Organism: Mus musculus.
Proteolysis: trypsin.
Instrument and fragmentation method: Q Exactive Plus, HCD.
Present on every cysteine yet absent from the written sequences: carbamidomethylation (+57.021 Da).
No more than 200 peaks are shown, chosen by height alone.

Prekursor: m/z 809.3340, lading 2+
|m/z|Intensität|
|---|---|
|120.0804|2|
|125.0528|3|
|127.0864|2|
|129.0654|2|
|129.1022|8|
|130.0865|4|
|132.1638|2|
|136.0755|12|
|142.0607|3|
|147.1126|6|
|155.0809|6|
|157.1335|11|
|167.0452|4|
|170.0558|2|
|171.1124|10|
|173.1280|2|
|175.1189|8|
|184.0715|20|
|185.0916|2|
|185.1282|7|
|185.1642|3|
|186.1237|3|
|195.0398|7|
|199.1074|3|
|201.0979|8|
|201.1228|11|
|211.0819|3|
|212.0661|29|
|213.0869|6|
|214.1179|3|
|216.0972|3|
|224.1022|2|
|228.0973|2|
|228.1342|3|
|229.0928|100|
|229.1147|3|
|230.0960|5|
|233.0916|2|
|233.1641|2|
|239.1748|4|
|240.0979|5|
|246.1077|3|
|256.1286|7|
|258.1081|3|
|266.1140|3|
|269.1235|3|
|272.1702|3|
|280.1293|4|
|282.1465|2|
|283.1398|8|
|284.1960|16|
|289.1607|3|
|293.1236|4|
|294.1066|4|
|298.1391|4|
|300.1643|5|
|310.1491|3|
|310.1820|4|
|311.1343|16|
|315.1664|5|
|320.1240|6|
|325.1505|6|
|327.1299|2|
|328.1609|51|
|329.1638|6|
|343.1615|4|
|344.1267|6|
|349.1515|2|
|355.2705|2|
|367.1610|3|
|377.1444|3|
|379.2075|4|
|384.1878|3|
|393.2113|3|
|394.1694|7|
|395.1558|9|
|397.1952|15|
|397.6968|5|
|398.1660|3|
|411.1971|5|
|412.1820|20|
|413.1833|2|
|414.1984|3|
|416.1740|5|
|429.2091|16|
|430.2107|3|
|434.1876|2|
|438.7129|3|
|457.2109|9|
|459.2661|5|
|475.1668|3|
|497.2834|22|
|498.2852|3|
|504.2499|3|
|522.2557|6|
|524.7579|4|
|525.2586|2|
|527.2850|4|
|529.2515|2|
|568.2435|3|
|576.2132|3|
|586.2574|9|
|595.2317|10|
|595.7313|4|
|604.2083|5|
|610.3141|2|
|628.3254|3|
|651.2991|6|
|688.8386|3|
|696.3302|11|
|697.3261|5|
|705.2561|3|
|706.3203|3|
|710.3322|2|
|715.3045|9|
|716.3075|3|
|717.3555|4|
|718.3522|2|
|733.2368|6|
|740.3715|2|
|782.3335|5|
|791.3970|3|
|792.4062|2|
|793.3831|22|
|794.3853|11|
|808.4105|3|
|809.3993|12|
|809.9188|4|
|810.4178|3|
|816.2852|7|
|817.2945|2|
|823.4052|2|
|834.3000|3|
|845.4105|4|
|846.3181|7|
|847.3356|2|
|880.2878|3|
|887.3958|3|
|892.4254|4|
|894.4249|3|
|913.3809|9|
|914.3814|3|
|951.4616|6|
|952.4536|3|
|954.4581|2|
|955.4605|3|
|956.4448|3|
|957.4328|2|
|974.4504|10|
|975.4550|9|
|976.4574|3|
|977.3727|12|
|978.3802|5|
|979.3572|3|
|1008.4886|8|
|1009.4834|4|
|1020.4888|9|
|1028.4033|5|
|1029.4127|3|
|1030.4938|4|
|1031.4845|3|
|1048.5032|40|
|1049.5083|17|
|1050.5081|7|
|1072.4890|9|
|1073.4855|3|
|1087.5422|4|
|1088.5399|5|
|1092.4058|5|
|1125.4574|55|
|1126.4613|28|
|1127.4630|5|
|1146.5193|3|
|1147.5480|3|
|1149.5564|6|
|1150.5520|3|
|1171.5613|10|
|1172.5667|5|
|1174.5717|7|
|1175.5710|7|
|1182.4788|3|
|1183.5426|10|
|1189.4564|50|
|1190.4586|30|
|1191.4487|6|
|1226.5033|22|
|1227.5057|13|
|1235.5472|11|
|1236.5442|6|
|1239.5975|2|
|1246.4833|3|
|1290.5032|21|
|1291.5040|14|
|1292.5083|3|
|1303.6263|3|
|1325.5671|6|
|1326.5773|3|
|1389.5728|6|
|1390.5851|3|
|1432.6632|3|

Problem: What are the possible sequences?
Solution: NNVTPDMMEEM(+15.99)YK
ID confidence: very strong, 99%

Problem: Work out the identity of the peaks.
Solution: b2 (229.0928), y9-CH4SO (1125.4574), b3 (328.1609), y9 (1189.4564), y9 isotope (1190.4586), b2-NH3 (212.0661), y9-CH4SO isotope (1126.4613), y10-CH4SO (1226.5033), y10 (1290.5032), b4-NH3 (412.1820), b4 (429.2091), b3-NH3 (311.1343), y10 isotope (1291.5040), y10-CH4SO isotope (1227.5057), y7 (977.3727), Imm-Y (136.0755), y9 2+ (595.2317), y4 (586.2574), y3 (457.2109), y7-CH4SO (913.3809), a2 (201.0979), y1-H2O (129.1022), y4-CH4SO (522.2557), y11 (1389.5728), y5-CH4SO (651.2991), internal-PDM (344.1267), y11-CH4SO (1325.5671), b3 isotope (329.1638), y1 (147.1126), y8-CH4SO (1028.4033), y8 (1092.4058), y7 isotope (978.3802), b4-H2O (411.1971), b2 isotope (230.0960), internal-PDMME (604.2083), internal-NVT (315.1664), y9-CH4SO 2nd isotope (1127.4630), a3 (300.1643), y6-CH4SO (782.3335), y9 2+ isotope (595.7313), y1-NH3 (130.0865), y11-CH4SO isotope (1326.5773), y10 2nd isotope (1292.5083), y3-CH4SO (393.2113), b2-H2O (211.0819), y11 isotope (1390.5851), internal-PDMM (475.1668), b4 isotope (430.2107), y7-CH4SO isotope (914.3814), b3-H2O (310.1491), y8-CH4SO isotope (1029.4127), y4-H2O (568.2435), b4-NH3 isotope (413.1833)

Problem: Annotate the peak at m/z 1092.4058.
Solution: mz=1092.4058; ion=y8; description=the last 8 residues (DMMEEMYK), charge 1+

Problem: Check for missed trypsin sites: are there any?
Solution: Missed sites: 0.

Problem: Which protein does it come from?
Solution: Large ribosomal subunit protein uL18 (Rpl5, P47962), residues 229 to 241.